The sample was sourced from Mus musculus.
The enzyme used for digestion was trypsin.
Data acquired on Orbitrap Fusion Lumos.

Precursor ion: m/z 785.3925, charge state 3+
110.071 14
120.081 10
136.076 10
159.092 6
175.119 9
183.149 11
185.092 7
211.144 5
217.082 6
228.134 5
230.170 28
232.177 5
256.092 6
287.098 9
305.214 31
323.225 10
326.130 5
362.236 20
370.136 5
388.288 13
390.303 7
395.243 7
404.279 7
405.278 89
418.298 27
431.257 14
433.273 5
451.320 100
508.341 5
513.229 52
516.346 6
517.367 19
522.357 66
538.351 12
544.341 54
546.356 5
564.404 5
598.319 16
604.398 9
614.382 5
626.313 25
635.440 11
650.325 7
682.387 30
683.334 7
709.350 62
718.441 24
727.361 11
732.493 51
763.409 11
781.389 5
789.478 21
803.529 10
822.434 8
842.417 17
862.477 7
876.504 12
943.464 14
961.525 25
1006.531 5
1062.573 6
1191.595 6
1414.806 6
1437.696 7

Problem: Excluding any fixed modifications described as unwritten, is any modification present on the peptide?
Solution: Yes; a TMTpro tag on the N-terminus, trioxidation on C2, carbamidomethylation on C14, carbamidomethylation on C15 and a TMTpro tag on K17.

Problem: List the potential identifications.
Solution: {"[TMTpro]-GC[Trioxidation]ITIIGGGDTATC[Carbamidomethyl]C[Carbamidomethyl]AK[TMTpro]": "probable, 90%"}

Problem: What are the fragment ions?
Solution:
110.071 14 ?
120.081 10 ?
136.076 10 ?
159.092 6 ?
175.119 9 ?
183.149 11 ?
185.092 7 ?
211.144 5 ?
217.082 6 ?
228.134 5 int(IGG)
230.170 28 ?
232.177 5 ?
256.092 6 ?
287.098 9 int(GGGD)
305.214 31 intact tag
323.225 10 ?
326.130 5 ?
362.236 20 b1
370.136 5 ?
388.288 13 ?
390.303 7 ?
395.243 7 ?
404.279 7 ?
405.278 89 ?
418.298 27 ?
431.257 14 ?
433.273 5 ?
451.320 100 y1
508.341 5 ?
513.229 52 b2
516.346 6 ?
517.367 19 ?
522.357 66 y2
538.351 12 ?
544.341 54 ?
546.356 5 ?
564.404 5 ?
598.319 16 a3
604.398 9 ?
614.382 5 ?
626.313 25 b3
635.440 11 ?
650.325 7 ?
682.387 30 y3
683.334 7 ?
709.350 62 b4-18
718.441 24 ?
727.361 11 b4
732.493 51 ?
763.409 11 ?
781.389 5 ?
789.478 21 ?
803.529 10 ?
822.434 8 b5-18
842.417 17 y4
862.477 7 ?
876.504 12 ?
943.464 14 y5
961.525 25 ?
1006.531 5 ?
1062.573 6 ?
1191.595 6 ?
1414.806 6 ?
1437.696 7 ?